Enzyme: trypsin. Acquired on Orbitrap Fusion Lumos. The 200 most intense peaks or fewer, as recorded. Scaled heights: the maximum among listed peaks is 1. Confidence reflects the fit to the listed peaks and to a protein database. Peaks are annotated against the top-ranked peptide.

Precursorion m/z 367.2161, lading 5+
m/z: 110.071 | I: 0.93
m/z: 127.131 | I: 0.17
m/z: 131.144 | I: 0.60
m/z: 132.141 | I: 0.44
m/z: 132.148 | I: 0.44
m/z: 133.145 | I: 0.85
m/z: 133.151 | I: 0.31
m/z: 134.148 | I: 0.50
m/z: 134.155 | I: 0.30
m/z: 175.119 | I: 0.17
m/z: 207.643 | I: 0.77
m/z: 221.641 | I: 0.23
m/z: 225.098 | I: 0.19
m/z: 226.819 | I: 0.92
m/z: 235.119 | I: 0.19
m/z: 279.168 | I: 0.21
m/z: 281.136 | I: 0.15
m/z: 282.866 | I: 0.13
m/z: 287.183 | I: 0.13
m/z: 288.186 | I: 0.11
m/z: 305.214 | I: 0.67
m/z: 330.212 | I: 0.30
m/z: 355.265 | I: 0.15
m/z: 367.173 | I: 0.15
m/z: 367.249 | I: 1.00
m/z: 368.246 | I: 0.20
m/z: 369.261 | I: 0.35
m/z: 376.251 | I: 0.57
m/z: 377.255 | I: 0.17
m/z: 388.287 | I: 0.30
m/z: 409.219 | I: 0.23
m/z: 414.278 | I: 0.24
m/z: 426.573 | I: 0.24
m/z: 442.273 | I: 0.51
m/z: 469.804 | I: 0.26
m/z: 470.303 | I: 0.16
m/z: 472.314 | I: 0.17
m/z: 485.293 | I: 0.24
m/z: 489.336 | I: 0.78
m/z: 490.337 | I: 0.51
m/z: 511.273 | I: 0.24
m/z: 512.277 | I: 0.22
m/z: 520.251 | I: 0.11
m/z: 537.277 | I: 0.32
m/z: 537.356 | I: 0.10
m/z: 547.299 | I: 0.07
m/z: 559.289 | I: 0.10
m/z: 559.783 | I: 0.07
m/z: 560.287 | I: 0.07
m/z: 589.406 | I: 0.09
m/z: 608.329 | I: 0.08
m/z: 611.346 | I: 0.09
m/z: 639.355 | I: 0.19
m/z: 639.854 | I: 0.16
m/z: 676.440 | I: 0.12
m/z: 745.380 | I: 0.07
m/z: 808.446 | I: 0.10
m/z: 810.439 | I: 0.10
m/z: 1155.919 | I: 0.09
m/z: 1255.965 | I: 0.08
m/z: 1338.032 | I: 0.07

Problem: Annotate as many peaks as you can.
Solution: y_1 +R = 175.119; y_3 +AY = 409.219; y_4 +Q = 537.277; y_5++ +K[+304.2071] = 485.293; y_9++ = 639.355; y_9+++ = 426.573; b_1 +[+304.2071]-H = 442.273; b_1++ = 221.641; y_4-NH3 = 520.251; a_1 = 414.278; imm. H = 110.071; intact tag = 305.214; reporter = 127.131; reporter = 131.144; reporter = 132.141; reporter = 132.148; reporter = 133.145; reporter = 133.151; reporter = 134.148; reporter = 134.155; y_9++ isotope = 639.854

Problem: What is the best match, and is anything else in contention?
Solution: [+304.2071]-HIGGGHK[+304.2071]QAYR
Reliability: 0.99

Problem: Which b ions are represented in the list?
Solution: b1.

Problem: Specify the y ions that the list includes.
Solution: y1, y3, y4, y5 and y9.

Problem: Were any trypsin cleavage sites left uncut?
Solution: The enzyme failed to cut after K7, giving a count of 1.

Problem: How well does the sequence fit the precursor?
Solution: The deviation from the calculated m/z of 367.2165 is -1.2 ppm.